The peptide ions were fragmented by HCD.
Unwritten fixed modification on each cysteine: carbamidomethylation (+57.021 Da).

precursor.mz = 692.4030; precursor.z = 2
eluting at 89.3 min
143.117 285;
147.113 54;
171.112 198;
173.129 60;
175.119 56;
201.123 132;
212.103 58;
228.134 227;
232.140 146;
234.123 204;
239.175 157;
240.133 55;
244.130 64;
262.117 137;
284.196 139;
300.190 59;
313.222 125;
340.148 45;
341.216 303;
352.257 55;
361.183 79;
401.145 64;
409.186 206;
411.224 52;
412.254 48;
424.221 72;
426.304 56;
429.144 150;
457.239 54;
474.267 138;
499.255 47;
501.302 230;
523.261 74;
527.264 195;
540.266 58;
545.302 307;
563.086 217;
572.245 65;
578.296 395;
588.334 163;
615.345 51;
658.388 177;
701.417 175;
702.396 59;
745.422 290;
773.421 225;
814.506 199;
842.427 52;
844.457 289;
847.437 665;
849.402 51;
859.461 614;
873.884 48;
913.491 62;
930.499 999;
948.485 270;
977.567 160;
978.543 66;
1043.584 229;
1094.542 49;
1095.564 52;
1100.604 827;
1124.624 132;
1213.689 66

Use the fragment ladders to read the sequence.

Precursor: m/z 692.4030; charge: 2+; neutral mass: 1382.791 Da.

y ions in order from the C-terminus, measured from water plus a proton (19.018):
y1 175.119: +156.101 = R
y2 232.140: +57.021 = G
y3 361.183: +129.043 = E
y4 474.267: +113.084 = L/I
y5 545.302: +71.035 = A
y6 658.388: +113.086 = L/I
y7 745.422: +87.034 = S
y8 859.461: +114.039 = N
y9 930.499: +71.038 = A
y10 1043.584: +113.085 = L/I
y11 1100.604: +57.020 = G
y12 1213.689: +113.085 = L/I
Difference between MH+ and the last y ion: 170.11 = a gap, perhaps A + V, or G + L/I

Start at 1.007 (a proton) and follow the b series from the N-terminus:
b2 171.112: +170.105 = a gap, perhaps A + V, or G + L/I
b3 284.196: +113.084 = L/I
b4 341.216: +57.020 = G

These singly charged ions give only part of the sequence: [170.105]LGLANSLALEGR. L stands for leucine or isoleucine, which have the same mass.

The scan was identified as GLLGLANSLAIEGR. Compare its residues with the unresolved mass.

GL accounts for the 170.105 gap (calc. 170.106).
Total: 1382.788 Da calculated, 1382.791 Da from the precursor.

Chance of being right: 99%
Matched peaks: 143.117 [a(2)], 171.112 [b(2)], 173.129 [int(SL-CO)], 175.119 [y(1)], 201.123 [int(SL)], 232.140 [y(2)], 284.196 [b(3)], 313.222 [a(4)], 341.216 [b(4)], 361.183 [y(3)], 457.239 [y(4)-NH3], 474.267 [y(4)], 545.302 [y(5)], 658.388 [y(6)], 745.422 [y(7)], 859.461 [y(8)], 930.499 [y(9)], 1043.584 [y(10)], 1100.604 [y(11)], 1213.689 [y(12)]